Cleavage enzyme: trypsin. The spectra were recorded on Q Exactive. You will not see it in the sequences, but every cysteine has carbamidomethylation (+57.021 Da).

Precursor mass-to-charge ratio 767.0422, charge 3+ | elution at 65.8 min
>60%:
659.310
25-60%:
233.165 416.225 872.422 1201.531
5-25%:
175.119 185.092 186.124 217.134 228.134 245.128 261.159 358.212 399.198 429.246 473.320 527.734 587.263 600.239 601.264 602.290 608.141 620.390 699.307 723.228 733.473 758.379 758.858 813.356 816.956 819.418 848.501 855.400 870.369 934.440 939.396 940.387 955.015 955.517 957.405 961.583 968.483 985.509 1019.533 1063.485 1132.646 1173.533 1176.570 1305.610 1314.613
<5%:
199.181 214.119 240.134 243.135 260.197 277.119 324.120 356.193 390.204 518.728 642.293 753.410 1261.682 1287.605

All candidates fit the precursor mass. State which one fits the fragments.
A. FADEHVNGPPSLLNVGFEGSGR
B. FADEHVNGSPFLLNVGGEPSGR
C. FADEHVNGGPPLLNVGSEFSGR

(B)
A count of matched b and y ions gives 5 for A, 16 for B and 5 for C.

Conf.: high
Marked peaks:
- 175.12: y1
- 185.09: SP internal
- 186.12: VN-CO internal
- 214.12: VN internal
- 217.13: PF-CO internal
- 228.13: LN internal
- 233.17: FL-CO internal
- 245.13: PF internal
- 261.16: FL internal
- 358.21: PFL internal
- 399.20: y4-NH3
- 416.23: y4
- 518.73: b10-H2O++
- 527.73: b10++
- 600.24: b5
- 601.26: b11++
- 602.29: y6
- 659.31: y7
- 699.31: b6
- 758.38: y8
- 813.36: b7
- 855.40: y9-NH3
- 870.37: b8
- 872.42: y9
- 939.40: b9-H2O
- 940.39: b9-NH3
- 957.41: b9
- 968.48: y10-NH3
- 985.51: y10
- 1173.53: a11
- 1201.53: b11
- 1314.61: b12
Probable co-eluting peptide: QTEIEDNWMQLK/2 at m/z 767.86, with y2 260.20, y6 819.42, y7 934.44, y8 1063.49, y9 1176.57, y10 1305.61